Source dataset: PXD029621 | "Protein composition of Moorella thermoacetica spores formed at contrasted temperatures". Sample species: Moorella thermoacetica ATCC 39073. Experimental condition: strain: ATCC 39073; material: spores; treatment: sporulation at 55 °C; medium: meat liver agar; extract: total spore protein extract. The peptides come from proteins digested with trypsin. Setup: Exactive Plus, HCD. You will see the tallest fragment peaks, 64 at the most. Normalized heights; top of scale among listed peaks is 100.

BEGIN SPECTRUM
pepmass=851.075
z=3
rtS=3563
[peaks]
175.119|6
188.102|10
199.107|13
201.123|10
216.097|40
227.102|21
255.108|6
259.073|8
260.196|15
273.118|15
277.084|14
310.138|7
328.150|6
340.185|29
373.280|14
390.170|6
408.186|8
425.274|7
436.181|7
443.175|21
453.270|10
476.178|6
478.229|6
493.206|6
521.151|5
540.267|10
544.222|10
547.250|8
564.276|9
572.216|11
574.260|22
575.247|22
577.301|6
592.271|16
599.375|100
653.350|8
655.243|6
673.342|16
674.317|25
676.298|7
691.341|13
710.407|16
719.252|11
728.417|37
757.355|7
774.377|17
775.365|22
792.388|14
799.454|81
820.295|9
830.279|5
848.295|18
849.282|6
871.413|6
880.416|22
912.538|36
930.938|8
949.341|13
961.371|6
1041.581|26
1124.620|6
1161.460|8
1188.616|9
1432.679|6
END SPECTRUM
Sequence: NTGYGVVTPTEDEM(ox)ELAEPELIK (confident)
PTMs: oxidation on M14
Chemical formula: C110H175N25O42S
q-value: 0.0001
Observed mass: 2550.203 Da
Residues whose order the peaks leave open: N1-T2, P9-E11, D12-E13, P19-E20, I22-K23
Peaks accounted for: a2 188.102, int TP 199.107, int VT 201.123, b2 216.097, int EP 227.102, b3-H2O 255.108, int EM(ox)-H2O 259.073, y2 260.196, b3 273.118, int EM(ox) 277.084, int PTE-H2O 310.138, int PTE 328.150, int PEL 340.185, y3 373.280, int M(ox)EL 390.170, a4 408.186, b4 436.181, int PTED 443.175, int PELI 453.270, b5-NH3 476.178, b5 493.206, int EDEM(ox) 521.151, a6 564.276, int PTEDE 572.216, b6-H2O 574.260, b6-NH3 575.247, b6 592.271, y5 599.375, b7-NH3 674.317, b7 691.341, y6-H2O 710.407, int PTEDEM(ox) 719.252, y6 728.417, b8-H2O 774.377, b8-NH3 775.365, b8 792.388, y7 799.454, y15-H2O++ 871.413, y15++ 880.416, y8 912.538, y16++ 930.938, y9 1041.581, y10-CH4SO 1124.620, y10 1188.616, y12 1432.679